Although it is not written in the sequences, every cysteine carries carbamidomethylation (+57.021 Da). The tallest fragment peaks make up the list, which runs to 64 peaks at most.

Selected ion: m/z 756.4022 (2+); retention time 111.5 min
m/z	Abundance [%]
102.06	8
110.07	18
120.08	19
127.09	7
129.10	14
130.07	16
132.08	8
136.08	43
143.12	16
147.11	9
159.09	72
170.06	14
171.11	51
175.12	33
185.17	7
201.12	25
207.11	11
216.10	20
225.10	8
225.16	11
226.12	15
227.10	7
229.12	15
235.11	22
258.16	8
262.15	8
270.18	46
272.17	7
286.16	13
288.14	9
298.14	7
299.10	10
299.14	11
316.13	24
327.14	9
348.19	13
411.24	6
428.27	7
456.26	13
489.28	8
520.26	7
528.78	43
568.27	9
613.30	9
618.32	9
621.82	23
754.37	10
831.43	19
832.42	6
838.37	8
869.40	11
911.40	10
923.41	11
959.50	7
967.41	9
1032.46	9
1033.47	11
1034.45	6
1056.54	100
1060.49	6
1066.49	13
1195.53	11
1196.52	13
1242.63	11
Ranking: {"AVVWPQNVEQVSR": 0.99}
Molecular formula: C67H106N20O20; Mass error: +0.4 ppm; Cleavages seen: 9 of 12; Precursor neutral mass: 1510.790 Da; Stretches of unproven order: A1-V2, N7-V8, Q10-V11
Ions assigned:
- 175.12: y1
- 262.15: y2
- 489.28: y4
- 618.32: y5
- 831.43: y7
- 959.50: y8
- 1056.54: y9
- 528.78: y9^2
- 1242.63: y10
- 621.82: y10^2
- 171.11: b2
- 270.18: b3
- 456.26: b4
- 520.26: y9-17^2
- 613.30: y10-17^2
- 143.12: a2
- 428.27: a4
- 201.12: internal-VE-28
- 226.12: internal-PQ
- 229.12: internal-VE
- 286.16: internal-VW
- 568.27: internal-PQNVE
- 102.06: immonium E
- 159.09: immonium W

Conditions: Organism: Homo sapiens. Recorded for this sample: method: Q Exactive, LC-MS/MS. Note that fragmentation was by HCD.